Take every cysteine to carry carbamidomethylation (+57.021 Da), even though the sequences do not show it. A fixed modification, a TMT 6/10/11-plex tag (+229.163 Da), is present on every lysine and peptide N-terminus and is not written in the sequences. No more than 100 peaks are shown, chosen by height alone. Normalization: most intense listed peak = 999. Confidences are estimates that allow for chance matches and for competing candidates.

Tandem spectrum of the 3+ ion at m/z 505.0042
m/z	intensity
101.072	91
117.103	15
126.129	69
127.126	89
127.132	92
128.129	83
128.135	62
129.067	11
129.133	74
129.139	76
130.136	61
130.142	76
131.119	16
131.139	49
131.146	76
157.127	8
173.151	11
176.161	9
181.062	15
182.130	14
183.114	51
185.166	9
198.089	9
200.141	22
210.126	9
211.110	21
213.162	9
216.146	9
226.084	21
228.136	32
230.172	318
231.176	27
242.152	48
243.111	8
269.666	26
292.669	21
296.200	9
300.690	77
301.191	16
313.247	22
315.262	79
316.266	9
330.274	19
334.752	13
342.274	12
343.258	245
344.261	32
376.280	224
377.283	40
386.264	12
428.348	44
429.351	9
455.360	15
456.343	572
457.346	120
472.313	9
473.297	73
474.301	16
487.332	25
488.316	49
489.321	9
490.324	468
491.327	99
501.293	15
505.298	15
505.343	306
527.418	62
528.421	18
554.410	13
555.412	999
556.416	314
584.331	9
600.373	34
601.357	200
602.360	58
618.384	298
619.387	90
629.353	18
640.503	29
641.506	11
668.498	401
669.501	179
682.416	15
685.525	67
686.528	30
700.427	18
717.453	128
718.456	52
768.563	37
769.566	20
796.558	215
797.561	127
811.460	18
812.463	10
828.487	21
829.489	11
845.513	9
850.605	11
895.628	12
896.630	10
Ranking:
1. IIVLQVQNK 0.99
PTMs: only the fixed ones
Precursor mass error: +6.8 ppm
Intensity explained: 86%
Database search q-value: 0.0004
Organism: Desulfitobacterium hafniense
Order not fixed by the main ion series: none
Explained peaks: 101.072 [immonium Q]; 126.129 [tag reporter]; 127.126 [tag reporter]; 127.132 [tag reporter]; 128.129 [tag reporter]; 128.135 [tag reporter]; 129.133 [tag reporter]; 129.139 [tag reporter]; 130.136 [tag reporter]; 130.142 [tag reporter]; 131.139 [tag reporter]; 131.146 [tag reporter]; 185.166 [int(IV-CO)]; 200.141 [int(QV-CO)]; 213.162 [int(IV)]; 228.136 [int(QV)]; 230.172 [cleaved tag]; 231.176 [cleaved tag+i]; 242.152 [int(LQ)]; 243.111 [int(QN)]; 315.262 [a1]; 316.266 [a1+i]; 343.258 [b1]; 344.261 [b1+i]; 376.280 [y1]; 377.283 [y1+i]; 428.348 [a2]; 429.351 [a2+i]; 456.343 [b2]; 457.346 [b2+i]; 472.313 [y2-H2O]; 473.297 [y2-NH3]; 474.301 [y2-NH3+i]; 490.324 [y2]; 491.327 [y2+i]; 527.418 [a3]; 528.421 [a3+i]; 555.412 [b3]; 556.416 [b3+i]; 600.373 [y3-H2O]; 601.357 [y3-NH3]; 602.360 [y3-NH3+i]; 618.384 [y3]; 619.387 [y3+i]; 640.503 [a4]; 641.506 [a4+i]; 668.498 [b4]; 669.501 [b4+i]; 700.427 [y4-NH3]; 717.453 [y4]; 718.456 [y4+i]; 768.563 [a5]; 769.566 [a5+i]; 796.558 [b5]; 797.561 [b5+i]; 828.487 [y5-NH3]; 829.489 [y5-NH3+i]; 845.513 [y5]; 895.628 [b6]; 896.630 [b6+i]

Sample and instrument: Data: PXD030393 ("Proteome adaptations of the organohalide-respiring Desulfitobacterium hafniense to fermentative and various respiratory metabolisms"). In terms of species, the sample is from Desulfitobacterium hafniense DCB-2. Cell pellets sonicated, SDS-solubilised, FASP digestion with Lys-C/trypsin, TMT10plex labelling, pooled, OFF-Gel fractionation into 12 fractions; nano RP C18 LC on Orbitrap Fusion Lumos, top-speed DDA with HCD. Protein digestion was performed with trypsin. The spectra come from Orbitrap Fusion Lumos, and fragmentation was by HCD.